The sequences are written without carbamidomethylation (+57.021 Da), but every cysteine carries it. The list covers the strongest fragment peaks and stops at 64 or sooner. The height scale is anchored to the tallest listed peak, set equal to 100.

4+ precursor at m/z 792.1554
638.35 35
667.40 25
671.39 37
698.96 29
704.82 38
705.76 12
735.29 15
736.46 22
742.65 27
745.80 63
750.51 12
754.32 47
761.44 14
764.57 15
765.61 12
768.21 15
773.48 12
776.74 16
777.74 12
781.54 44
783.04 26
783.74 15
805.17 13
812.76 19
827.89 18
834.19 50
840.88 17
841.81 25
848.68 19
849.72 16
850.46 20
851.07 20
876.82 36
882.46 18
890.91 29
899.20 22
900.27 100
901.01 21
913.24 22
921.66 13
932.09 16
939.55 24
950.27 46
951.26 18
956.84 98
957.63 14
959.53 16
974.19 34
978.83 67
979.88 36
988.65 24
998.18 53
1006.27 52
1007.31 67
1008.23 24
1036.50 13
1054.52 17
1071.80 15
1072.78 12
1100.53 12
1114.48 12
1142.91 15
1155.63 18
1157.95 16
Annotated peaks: 638.35 b17^3; 667.40 y5; 671.39 b18^3; 754.32 y6; 834.19 b23^3; 850.46 b15^2; 882.46 y7; 900.27 b16^2; 939.55 y8; 956.84 b17^2; 998.18 b27^3; 1006.27 b18^2; 1054.52 y9; 1114.48 b20^2; 1142.91 b21^2; 1155.63 y10
Peptide matches:
  NVFGPIRDSPNKNFLVIVTDGQSYDDVR (confidence 90%)
Mass error: +1.1 ppm | Bonds covered: 10 of 27 | Protein: Cochlin (Coch, Q62507) | Neutral mass: 3164.592 Da

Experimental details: The sample was obtained from Mus musculus. The sample: strain: BALB/c; material: cochlea. The digest was prepared with trypsin. Data were collected with CID fragmentation on LTQ Orbitrap Velos. Fragment masses are of low resolution, good to about 0.5 m/z.